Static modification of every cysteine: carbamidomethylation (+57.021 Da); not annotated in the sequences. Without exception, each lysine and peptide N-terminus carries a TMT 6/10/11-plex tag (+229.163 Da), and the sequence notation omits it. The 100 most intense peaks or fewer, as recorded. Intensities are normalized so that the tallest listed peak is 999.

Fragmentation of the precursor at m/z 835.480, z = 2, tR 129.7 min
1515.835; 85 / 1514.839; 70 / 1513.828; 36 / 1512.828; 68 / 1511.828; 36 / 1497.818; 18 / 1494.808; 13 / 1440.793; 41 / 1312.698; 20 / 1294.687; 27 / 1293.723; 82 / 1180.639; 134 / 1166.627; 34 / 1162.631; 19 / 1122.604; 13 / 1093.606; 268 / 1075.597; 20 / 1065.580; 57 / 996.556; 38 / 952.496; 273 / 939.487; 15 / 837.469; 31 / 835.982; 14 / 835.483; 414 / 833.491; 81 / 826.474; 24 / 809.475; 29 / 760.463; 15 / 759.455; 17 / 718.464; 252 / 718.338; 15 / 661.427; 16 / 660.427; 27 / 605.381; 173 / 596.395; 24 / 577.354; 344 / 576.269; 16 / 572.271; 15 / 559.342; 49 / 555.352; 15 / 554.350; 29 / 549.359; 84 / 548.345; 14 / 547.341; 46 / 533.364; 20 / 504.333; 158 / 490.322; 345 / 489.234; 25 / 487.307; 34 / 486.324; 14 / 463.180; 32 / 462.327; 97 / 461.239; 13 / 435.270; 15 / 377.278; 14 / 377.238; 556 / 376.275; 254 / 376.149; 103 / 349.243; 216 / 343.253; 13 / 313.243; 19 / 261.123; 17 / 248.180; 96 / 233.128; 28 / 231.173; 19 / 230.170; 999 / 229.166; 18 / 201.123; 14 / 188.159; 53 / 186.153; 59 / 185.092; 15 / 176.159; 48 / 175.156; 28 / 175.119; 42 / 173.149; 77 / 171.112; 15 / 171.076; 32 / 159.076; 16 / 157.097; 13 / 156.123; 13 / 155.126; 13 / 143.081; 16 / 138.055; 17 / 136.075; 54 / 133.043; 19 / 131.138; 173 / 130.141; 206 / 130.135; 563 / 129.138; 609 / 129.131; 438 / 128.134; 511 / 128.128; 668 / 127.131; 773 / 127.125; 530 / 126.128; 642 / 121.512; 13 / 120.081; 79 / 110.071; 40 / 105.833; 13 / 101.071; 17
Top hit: FLSPYDLTQK (firm)
Bond coverage: 9 of 9
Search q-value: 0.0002
Taxon: Mus musculus
Observed mass: 1668.945 Da
Order not fixed by the main ion series: none
Annotation: y1+ at 376.275, y2+ at 504.333, y3+ at 605.381, y4+ at 718.464, y5+ at 833.491, y6+ at 996.556, y7+ at 1093.606, y8+ at 1180.639, y9+ at 1293.723, b1+ at 377.238, b2+ at 490.322, b3+ at 577.354, b5+ at 837.469, b6+ at 952.496, b7+ at 1065.580, b8+ at 1166.627, b9+ at 1294.687, y2-H2O+ at 486.324, y2-NH3+ at 487.307, y7-H2O+ at 1075.597, y8-H2O+ at 1162.631, b3-H2O+ at 559.342, a1+ at 349.243, a2+ at 462.327, a3+ at 549.359, a5+ at 809.475, p-H2O++ at 826.474, p++ at 835.483, internal-SP-CO at 157.097, internal-SP at 185.092, internal-LS at 201.123, internal-PY-CO at 233.128, internal-PY at 261.123, internal-PYD at 376.149, internal-LSPY at 461.239, internal-SPYD at 463.180, internal-PYDL at 489.234, internal-PYDLTQ at 718.338, imm. Q at 101.071, imm. F at 120.081, imm. Y at 136.075, cleaved tag at 230.170, reporter at 126.128, reporter at 127.125, reporter at 127.131, reporter at 128.128, reporter at 128.134, reporter at 129.131, reporter at 129.138, reporter at 130.135, reporter at 130.141, reporter at 131.138, cleaved tag M+1 at 231.173, y1+ M+1 at 377.278, p++ M+1 at 835.982

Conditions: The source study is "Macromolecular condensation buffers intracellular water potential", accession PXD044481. The sample was obtained from Mus musculus. Sample details: material: primary lung fibroblasts; tmt channels: control, hypoosmotic, hyperosmotic, low temperature, high temperature (duplicates) mixed in one run. The peptides come from proteins digested with trypsin. MS2 spectra: HCD, acquired on Q Exactive.